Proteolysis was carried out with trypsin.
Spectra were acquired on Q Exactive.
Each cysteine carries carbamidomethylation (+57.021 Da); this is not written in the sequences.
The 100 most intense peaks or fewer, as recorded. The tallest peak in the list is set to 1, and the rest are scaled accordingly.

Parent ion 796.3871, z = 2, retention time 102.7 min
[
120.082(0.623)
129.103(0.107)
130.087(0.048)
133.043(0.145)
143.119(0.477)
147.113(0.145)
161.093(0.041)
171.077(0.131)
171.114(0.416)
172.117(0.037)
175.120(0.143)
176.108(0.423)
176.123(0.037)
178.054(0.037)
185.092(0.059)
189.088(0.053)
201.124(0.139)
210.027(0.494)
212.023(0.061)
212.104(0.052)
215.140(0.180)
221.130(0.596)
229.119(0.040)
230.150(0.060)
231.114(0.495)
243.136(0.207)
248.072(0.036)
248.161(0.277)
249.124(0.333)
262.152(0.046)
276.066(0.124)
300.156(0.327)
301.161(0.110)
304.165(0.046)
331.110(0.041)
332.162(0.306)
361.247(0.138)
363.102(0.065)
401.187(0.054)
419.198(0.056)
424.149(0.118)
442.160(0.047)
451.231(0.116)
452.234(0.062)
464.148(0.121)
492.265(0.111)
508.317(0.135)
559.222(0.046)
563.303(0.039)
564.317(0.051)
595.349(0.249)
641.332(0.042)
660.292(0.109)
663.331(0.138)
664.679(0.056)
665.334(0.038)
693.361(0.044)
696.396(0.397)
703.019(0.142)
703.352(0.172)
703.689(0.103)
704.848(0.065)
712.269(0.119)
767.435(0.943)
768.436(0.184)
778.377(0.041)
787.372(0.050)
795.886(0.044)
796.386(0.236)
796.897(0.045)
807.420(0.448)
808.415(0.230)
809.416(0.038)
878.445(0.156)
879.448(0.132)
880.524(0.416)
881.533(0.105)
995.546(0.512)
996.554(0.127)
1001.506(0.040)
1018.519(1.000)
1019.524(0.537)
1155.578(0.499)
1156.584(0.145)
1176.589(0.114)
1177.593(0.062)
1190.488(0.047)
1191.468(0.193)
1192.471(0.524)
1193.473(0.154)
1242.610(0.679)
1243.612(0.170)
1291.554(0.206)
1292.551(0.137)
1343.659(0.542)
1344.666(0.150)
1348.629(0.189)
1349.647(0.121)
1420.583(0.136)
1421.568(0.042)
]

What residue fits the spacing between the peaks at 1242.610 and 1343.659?
gap=101.049; residue=threonine (T); residue mass=101.048

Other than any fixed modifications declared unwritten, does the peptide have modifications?
No, none to report.

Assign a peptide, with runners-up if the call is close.
FTTSCDIATSFLTK (99%)

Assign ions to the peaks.
y7 = 767.435, y11 = 1242.610, imm(F) = 120.082, a2 = 221.130, y12 = 1343.659, y9 = 995.546, y10 = 1155.578, b2-18 = 231.114, y8 = 880.524, y6 = 696.396, b2 = 249.124, internal DIA = 300.156, b3-18 = 332.162, y2 = 248.161, y5 = 595.349, y7 13C = 768.436, internal LT = 215.140, y11 13C = 1243.612, y12 13C = 1344.666, y1 = 147.113, y10 13C = 1156.584, imm(C(cam)) = 133.043, internal DI-28 = 201.124, y3 = 361.247, y12-18^2 = 663.331, y4 = 508.317, internal TS-18 = 171.077, y9 13C = 996.554, internal CD = 276.066, internal TSCD = 464.148, b6 = 712.269, internal DIA 13C = 301.161, y1-18 = 129.103, y8 13C = 881.533, internal SCD = 363.102, y2-18 = 230.150, b4-18 = 419.198, internal TS = 189.088, y1-17 = 130.087, internal TS-28 = 161.093, internal DI = 229.119, internal SC = 248.072

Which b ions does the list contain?
b2 and b6.

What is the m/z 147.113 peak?
Ion y1 is the peak at m/z 147.113: the last residue (K), charge 1+.

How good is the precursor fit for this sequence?
The theoretical m/z is 796.3873, which gives an error of -0.2 ppm.